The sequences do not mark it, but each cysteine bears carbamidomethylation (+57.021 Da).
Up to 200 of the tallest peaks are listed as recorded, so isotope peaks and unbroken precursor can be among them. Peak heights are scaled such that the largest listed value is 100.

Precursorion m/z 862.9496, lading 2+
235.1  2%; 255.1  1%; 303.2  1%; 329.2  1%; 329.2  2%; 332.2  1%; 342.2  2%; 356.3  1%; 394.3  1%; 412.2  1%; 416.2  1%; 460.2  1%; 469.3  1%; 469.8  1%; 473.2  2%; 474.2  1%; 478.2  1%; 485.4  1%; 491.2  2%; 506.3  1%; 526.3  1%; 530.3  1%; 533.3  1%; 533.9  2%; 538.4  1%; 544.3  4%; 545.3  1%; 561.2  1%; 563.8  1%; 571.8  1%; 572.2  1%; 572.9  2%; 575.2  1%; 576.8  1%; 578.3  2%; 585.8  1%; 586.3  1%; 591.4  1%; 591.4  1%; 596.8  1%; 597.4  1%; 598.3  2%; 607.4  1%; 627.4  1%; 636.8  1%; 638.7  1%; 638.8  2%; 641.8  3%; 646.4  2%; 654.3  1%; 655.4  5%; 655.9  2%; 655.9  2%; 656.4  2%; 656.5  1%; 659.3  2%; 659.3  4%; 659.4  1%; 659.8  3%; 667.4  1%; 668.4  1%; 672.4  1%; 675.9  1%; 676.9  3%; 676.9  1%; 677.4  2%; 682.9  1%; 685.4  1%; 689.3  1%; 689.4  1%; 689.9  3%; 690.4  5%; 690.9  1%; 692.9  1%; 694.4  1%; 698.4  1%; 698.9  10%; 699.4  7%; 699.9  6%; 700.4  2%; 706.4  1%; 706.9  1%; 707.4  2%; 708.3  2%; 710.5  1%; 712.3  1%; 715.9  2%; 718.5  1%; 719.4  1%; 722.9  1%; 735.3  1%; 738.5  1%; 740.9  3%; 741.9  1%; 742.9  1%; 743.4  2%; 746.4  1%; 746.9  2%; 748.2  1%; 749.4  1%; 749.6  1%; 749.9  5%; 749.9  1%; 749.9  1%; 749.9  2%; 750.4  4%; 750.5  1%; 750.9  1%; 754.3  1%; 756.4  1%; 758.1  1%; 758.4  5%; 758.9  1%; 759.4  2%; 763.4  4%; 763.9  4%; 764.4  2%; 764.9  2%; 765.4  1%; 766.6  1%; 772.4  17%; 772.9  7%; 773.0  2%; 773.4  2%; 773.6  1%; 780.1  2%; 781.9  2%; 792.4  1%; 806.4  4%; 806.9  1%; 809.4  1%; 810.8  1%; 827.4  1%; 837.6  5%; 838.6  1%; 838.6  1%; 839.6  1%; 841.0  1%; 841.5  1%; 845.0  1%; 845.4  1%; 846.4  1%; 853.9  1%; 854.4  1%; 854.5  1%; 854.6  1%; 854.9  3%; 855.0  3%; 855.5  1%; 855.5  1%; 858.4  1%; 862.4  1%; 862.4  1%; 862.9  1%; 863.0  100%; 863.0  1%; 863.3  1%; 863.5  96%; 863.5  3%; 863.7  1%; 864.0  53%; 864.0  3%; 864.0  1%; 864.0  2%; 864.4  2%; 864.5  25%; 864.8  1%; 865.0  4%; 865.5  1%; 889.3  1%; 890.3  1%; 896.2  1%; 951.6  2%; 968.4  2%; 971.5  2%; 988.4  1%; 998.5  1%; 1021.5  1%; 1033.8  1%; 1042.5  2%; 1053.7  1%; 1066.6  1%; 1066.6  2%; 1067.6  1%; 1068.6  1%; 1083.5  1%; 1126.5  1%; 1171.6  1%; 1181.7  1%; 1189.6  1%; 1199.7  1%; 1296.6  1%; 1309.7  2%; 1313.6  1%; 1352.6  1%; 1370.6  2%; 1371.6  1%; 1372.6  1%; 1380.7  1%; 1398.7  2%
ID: LIKGGRIVNDDQSFY (0.99)
Modified residues: none; Calculated monoisotopic mass: 1723.8893 Da; Mass error: -2.7 ppm; Matched intensity: 12%; Backbone bonds with an ion: 13 of 14; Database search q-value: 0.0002; Protein's organism: Homo sapiens; Neutral mass: 1723.885 Da
Interpreted peaks: [(329.2, "y2+"), (394.3, "b4-H2O+"), (412.2, "b4+"), (416.2, "y3+"), (469.3, "b5+"), (544.3, "y4+"), (545.3, "y4+ 13C"), (607.4, "b6-H2O+"), (655.4, "b12++"), (659.3, "y5+"), (698.9, "b13++"), (738.5, "b7+"), (749.9, "y13++"), (772.4, "b14++"), (806.4, "y14++"), (837.6, "b8+"), (838.6, "b8+ 13C"), (951.6, "b9+"), (1066.6, "b10+"), (1067.6, "b10+ 13C"), (1181.7, "b11+"), (1309.7, "b12+"), (1313.6, "y11+"), (1352.6, "y12-H2O+"), (1370.6, "y12+"), (1371.6, "y12+ 13C")]

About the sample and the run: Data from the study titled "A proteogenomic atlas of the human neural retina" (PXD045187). Sample species: Homo sapiens. Experimental condition: material: neural retina; clinical group: healthy (no visual impairment). Protease for the digest: chymotrypsin. Note that the instrument was timsTOF Pro 2. The fragment scans are low resolution (about ±0.5 m/z).